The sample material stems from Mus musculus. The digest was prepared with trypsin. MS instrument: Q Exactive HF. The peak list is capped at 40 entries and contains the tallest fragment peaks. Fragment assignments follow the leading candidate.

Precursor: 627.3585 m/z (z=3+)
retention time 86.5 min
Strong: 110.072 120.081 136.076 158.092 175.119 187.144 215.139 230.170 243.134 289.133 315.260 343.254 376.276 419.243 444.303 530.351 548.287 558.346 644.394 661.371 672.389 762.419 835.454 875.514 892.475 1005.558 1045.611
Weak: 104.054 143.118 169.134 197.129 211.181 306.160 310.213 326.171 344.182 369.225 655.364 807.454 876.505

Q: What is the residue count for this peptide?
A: Peptide length = 14 residues.

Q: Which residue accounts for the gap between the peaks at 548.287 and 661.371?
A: Delta = 113.084; match: leucine or isoleucine (L/I) (residue mass 113.084).

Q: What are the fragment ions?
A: y1 = 175.119, y2 = 306.160, y3 = 419.243, y4 = 548.287, y5 = 661.371, y6 = 762.419, y9 = 1045.611, b1 = 343.254, b2 = 444.303, b3 = 558.346, b4 = 672.389, b5 = 835.454, b6 = 892.475, b7 = 1005.558, y1-NH3 = 158.092, y2-NH3 = 289.133, b4-NH3 = 655.364, a1 = 315.260, a3 = 530.351, a4 = 644.394, a5 = 807.454, LT-CO internal = 187.144, LT-H2O internal = 197.129, LT internal = 215.139, LE internal = 243.134, TLE-H2O internal = 326.171, TLE internal = 344.182, Imm-M = 104.054, Imm-Y = 136.076, tag ion = 230.170

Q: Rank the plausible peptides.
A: [TMT6plex]-ITNNYGLLTLEIMR
Reliability: high, 99%

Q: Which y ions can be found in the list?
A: y1, y2, y3, y4, y5, y6 and y9.

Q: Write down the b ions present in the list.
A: b1, b2, b3, b4, b5, b6 and b7.